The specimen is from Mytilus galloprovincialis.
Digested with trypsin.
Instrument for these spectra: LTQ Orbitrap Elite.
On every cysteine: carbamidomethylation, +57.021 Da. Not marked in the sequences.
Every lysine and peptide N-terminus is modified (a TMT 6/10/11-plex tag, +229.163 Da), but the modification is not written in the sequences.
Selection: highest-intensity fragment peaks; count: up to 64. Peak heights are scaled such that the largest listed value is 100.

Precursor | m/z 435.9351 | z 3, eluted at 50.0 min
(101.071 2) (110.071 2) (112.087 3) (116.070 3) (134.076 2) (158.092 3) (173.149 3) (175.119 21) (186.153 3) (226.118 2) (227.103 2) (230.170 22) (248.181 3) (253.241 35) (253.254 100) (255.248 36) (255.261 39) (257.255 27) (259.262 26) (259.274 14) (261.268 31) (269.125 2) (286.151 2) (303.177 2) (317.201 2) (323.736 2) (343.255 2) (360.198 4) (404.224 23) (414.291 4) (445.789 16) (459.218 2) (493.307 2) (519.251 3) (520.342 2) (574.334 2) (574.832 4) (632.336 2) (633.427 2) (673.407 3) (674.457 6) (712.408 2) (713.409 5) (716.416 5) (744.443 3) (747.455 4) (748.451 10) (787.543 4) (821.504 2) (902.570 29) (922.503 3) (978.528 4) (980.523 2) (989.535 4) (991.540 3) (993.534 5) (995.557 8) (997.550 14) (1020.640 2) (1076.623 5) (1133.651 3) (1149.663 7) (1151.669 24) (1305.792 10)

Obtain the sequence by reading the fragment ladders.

Precursor m/z = 435.9351, charge = 3+, neutral mass = 1304.783 Da.

The y ladder begins at 19.018 (water plus a proton) and is read from the C-terminus:
y1 175.119: +156.101 = R
y2 303.177: +128.058 = Q
y3 404.224: +101.047 = T
y4 519.251: +115.027 = D
y5 632.336: +113.085 = L/I
Step from the last y ion to MH+: 673.45 = a gap that fits K(+229.16) + S, after taking off the terminal +229.16 (order open)

Here is the b series, read from the N-terminus and starting from a proton (1.007):
b1 317.201: +316.194 = S with the terminal +229.16
b2 674.457: +357.256 = K(+229.16)
b3 787.543: +113.086 = L/I
b4 902.570: +115.027 = D
Beyond the last b ion, up to the whole peptide (MH+, less water): 385.21 = an unread stretch

The matched sequence, SKLDTQR, has a theoretical mass of 1304.782 Da. Telling L from I takes more than these masses.

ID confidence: confident, 99%
Assignments:
imm Q 101.071
imm R-17 112.087
y1-17 158.092
y1 175.119
intact tag 230.170
y2-17 286.151
y2 303.177
b1 317.201
y3 404.224
b5-18(2+) 493.307
y4 519.251
y5 632.336
b2 674.457
b3 787.543
b4 902.570
precursor 1305.792